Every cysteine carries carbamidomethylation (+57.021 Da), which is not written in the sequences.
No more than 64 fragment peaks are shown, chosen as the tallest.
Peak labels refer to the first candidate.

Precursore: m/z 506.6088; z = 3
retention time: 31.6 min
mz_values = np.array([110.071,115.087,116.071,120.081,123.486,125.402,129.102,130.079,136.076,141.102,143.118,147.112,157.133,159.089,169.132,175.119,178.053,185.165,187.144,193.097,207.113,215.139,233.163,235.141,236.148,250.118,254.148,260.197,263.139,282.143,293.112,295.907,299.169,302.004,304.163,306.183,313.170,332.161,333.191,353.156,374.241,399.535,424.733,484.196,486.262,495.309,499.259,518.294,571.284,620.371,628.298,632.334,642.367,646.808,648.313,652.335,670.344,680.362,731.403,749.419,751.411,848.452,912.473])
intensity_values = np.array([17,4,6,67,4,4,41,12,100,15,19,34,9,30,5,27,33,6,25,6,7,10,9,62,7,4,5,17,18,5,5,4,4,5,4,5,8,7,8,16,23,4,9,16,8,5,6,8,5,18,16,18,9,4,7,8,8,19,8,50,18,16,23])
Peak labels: 147.112: y1 +K, 260.197: y2 +L, 680.362: y5 +YAW, 751.411: y6 +A, 848.452: y7 +P, 424.733: y7^2, 652.335: y11^2, 215.139: b2 +TI, 486.262: b4 +RD, 670.344: b6 +PS, 129.102: y1-H2O, 187.144: a2, 282.143: internal PSP, 136.076: imm(Y), 159.089: imm(W)
Candidate: TIRDPSPAYAWLK
Confidence: 99%
Modified residues: none; Theoretical neutral mass: 1516.8038 Da; Explained intensity: 35%; Observed mass: 1516.805 Da

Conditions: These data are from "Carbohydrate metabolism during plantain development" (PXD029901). Sample: Musa AAB Group. Sample details: material: fruit pulp; extract: phenol extraction, ammonium acetate precipitation, tryptic digest. The proteins underwent trypsin digestion. Measured on Q Exactive.